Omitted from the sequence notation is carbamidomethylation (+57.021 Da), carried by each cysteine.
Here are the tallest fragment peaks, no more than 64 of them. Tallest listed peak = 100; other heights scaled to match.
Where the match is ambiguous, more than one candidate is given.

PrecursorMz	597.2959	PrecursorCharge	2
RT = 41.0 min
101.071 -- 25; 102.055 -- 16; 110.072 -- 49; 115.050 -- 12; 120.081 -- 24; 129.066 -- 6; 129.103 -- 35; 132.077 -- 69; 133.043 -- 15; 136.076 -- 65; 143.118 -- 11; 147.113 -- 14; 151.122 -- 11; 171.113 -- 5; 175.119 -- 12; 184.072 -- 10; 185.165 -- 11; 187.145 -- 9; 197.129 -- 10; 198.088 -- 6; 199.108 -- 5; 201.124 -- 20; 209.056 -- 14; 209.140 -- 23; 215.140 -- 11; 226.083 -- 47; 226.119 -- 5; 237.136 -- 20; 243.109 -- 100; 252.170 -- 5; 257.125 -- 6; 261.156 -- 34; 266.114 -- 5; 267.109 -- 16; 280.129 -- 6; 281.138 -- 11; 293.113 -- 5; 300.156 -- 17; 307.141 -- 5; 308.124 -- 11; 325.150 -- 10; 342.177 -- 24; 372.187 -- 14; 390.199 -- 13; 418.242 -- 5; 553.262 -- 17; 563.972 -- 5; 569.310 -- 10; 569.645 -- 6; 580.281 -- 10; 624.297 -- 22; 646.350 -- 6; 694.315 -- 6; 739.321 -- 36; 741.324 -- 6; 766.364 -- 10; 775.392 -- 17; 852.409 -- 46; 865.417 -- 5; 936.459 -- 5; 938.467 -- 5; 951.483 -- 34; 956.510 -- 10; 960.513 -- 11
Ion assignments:
147.11,y1
261.16,y2
390.20,y3
553.26,y4
624.30,y5
739.32,y6
852.41,y7
951.48,y8
243.11,b2
342.18,b3
129.10,y1-H2O
372.19,y3-H2O
226.08,b2-NH3
325.15,b3-NH3
293.11,int(YE)
300.16,int(LDA)
101.07,immonium Q
102.06,immonium E
136.08,immonium Y
Peptide call: NQVLDAYENK
Assignment confidence: 0.99
Modifications: none | Theoretical neutral mass: 1192.5724 Da | Explained intensity: 51% | Source protein: Tryptophan--tRNA ligase, cytoplasmic (WARS1, P23381) | Location: 144-153 | Taxon: Homo sapiens | Observed mass: 1192.577 Da | Order taken from the database: N1-Q2

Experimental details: Species of origin: Homo sapiens. Sample conditions: strain: primary HUVEC; material: umbilical vein endothelial cells; mixed conditions: Rickettsia conorii infected vs LPS stimulated. For these spectra the fragmentation method was HCD.